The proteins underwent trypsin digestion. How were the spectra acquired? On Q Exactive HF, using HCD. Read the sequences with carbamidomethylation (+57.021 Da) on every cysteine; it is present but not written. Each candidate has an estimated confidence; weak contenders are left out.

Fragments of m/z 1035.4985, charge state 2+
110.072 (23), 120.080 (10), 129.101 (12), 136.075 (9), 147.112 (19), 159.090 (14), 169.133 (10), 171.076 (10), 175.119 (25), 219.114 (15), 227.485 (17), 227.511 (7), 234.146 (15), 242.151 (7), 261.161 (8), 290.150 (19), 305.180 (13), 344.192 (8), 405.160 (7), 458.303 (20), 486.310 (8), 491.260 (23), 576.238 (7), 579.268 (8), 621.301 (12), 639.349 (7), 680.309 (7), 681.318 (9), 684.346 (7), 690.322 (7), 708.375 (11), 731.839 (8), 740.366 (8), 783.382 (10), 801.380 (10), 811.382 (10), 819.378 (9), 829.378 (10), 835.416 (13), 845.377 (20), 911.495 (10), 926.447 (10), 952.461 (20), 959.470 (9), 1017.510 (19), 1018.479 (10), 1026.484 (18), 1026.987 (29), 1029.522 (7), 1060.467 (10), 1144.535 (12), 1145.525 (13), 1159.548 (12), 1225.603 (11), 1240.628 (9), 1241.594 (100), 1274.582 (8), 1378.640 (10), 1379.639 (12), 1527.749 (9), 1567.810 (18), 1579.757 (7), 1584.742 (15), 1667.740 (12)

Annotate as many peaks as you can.
y1 +R = 175.12; y4 +CMI = 579.27; y6 +HE = 845.38; y8 +WL = 1144.54; y9 +P = 1241.59; y9 2+ = 621.30; y10 +H = 1378.64; y13 +DSS = 1667.74; b2 +AF = 219.11; b3 +A = 290.15; b8 = 829.38; b9 +P = 926.45; b11 +WL = 1225.60; y10-NH3 2+ = 681.32; b8-H2O = 811.38; precursor-H2O 2+ = 1026.48; precursor-NH3 2+ = 1026.99; internal-CMI = 405.16; Imm-H = 110.07; Imm-F = 120.08; Imm-W = 159.09; y10 13C = 1379.64

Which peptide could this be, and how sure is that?
1. AFAIDSSHPWLHECMIR (90%)

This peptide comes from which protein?
N-alpha-acetyltransferase 15, NatA auxiliary subunit (NAA15, A0AAA9RY84), residues 789 to 805.

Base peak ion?
Peak at m/z 1241.594, assigned y9: the last 9 residues (PWLHECMIR), charge 1+.

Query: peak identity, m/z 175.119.
m/z 175.119, ion y1, the last residue (R), charge 1+.

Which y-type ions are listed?
y1, y4, y6, y8, y9, y10 and y13.